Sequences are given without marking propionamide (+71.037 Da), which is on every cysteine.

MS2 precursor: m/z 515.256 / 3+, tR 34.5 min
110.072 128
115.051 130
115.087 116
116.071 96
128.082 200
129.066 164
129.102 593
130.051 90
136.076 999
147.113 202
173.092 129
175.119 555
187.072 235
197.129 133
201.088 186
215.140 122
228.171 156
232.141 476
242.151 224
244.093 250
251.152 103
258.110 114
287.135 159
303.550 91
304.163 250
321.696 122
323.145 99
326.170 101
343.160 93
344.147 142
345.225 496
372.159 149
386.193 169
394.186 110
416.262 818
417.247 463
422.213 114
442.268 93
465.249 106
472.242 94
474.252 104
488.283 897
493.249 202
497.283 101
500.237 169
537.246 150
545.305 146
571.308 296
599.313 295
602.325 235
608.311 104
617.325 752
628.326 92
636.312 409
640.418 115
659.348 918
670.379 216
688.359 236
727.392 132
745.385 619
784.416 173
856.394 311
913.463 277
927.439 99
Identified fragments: immonium H at 110.072; internal GG at 115.051; internal GA at 129.066; a2 at 129.102; immonium Y at 136.076; internal AE-CO at 173.092; y1 at 175.119; internal AE at 201.088; internal GAE at 258.110; y2-NH3 at 287.135; y2 at 304.163; internal GGHA at 323.145; y3 at 417.247; b5 at 422.213; y4 at 488.283; b6 at 493.249; y5-H2O at 599.313; y5 at 617.325; b7 at 636.312; y6 at 688.359; y7 at 745.385; b9 at 856.394; b10 at 927.439
Sequence: VGGHAAE[Methyl]YGAEALER [probable, 90%]
Modifications: methylation on E7 | Chemical formula: C66H102N20O23 | Monoisotopic mass: 1542.7427 Da | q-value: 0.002 | Observed mass: 1542.746 Da

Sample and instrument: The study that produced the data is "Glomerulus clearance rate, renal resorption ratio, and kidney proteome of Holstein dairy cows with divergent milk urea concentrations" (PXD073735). Material from Bos taurus was analysed. Sample conditions: strain: German Holstein; material: kidney cortex and medulla; medium: total mixed ration, 15% crude protein. The digest was prepared with trypsin. Recorded on Q Exactive HF.